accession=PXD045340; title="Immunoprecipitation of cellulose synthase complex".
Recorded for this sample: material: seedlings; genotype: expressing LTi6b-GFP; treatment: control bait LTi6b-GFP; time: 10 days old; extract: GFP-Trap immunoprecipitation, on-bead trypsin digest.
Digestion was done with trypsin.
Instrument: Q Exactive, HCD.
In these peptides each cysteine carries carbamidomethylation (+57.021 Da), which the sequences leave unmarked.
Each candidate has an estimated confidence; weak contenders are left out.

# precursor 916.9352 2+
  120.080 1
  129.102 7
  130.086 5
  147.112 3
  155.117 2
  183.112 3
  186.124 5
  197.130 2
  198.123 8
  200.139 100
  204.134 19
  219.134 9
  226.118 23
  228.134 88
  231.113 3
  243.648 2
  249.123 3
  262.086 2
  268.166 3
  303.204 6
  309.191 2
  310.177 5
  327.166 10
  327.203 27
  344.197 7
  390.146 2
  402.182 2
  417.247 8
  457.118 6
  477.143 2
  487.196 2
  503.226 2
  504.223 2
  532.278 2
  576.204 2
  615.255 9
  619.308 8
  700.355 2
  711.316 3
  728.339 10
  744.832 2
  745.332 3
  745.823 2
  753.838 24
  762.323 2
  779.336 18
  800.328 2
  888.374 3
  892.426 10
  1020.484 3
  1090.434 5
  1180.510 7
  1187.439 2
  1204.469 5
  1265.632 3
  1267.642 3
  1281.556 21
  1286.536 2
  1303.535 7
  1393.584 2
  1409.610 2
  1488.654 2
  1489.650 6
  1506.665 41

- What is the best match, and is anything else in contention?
  1) NIVPQTCQICSDNVGK	0.99

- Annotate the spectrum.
  y1 = 147.112 | y2 = 204.134 | y3 = 303.204 | y4 = 417.247 | y5 = 532.278 | y6 = 619.308 | y7 = 779.336 | y8 = 892.426 | y9 = 1020.484 | y10 = 1180.510 | y11 = 1281.556 | y12 = 1409.610 | y13 = 1506.665 | y13^2+ = 753.838 | b2 = 228.134 | b3 = 327.203 | y1-H2O = 129.102 | y1-NH3 = 130.086 | y2-H2O = 186.124 | y13-H2O = 1488.654 | y13-NH3 = 1489.650 | y13-H2O^2+ = 744.832 | y13-NH3^2+ = 745.332 | b3-H2O = 309.191 | b3-NH3 = 310.177 | a2 = 200.139 | VP internal = 197.130 | PQ-CO internal = 198.123 | PQ internal = 226.118 | TC internal = 262.086 | PQT internal = 327.166 | QTC internal = 390.146 | CQI internal = 402.182 | CSDN internal = 477.143 | PQTC internal = 487.196 | TCQI internal = 503.226 | PQTCQ internal = 615.255 | PQTCQI internal = 728.339

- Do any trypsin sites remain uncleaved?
  Zero.

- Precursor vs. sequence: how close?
  The calculated m/z comes out at 916.9351, for an error of +0.1 ppm.

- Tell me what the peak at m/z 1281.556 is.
  m/z 1281.556 represents y11, namely the last 11 residues (TCQICSDNVGK), charge 1+.

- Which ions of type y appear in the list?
  y1, y2, y3, y4, y5, y6, y7, y8, y9, y10, y11, y12 and y13.